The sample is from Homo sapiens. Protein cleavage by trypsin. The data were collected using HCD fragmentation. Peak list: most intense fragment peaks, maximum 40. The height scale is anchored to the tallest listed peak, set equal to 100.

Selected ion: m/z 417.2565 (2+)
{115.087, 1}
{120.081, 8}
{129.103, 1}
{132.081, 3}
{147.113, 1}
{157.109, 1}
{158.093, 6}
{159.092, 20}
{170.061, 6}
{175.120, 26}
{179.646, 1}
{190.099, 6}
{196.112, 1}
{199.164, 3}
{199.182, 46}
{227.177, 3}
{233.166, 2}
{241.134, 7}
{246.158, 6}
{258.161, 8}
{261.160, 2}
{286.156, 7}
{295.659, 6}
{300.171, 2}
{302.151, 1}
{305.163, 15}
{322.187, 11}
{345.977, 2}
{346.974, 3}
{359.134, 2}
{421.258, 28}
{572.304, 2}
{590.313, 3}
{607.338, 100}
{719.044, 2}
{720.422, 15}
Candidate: LLWVFR
Match confidence: almost certain, 99%
Mods: none; Formula: C43H64N10O7; Mass error: +3.0 ppm; Explained intensity: 85%; Cleavages seen: 5 of 5; Precursor neutral mass: 832.498 Da; Residues whose order the peaks leave open: none
Peak assignments:
175.120 → y1+
322.187 → y2+
421.258 → y3+
607.338 → y4+
720.422 → y5+
227.177 → b2+
157.109 → y1-H2O+
158.093 → y1-NH3+
305.163 → y2-NH3+
590.313 → y4-NH3+
295.659 → y4-NH3++
199.182 → a2+
258.161 → internal WV-CO
286.156 → internal WV
300.171 → internal LW
120.081 → imm(F)
159.092 → imm(W)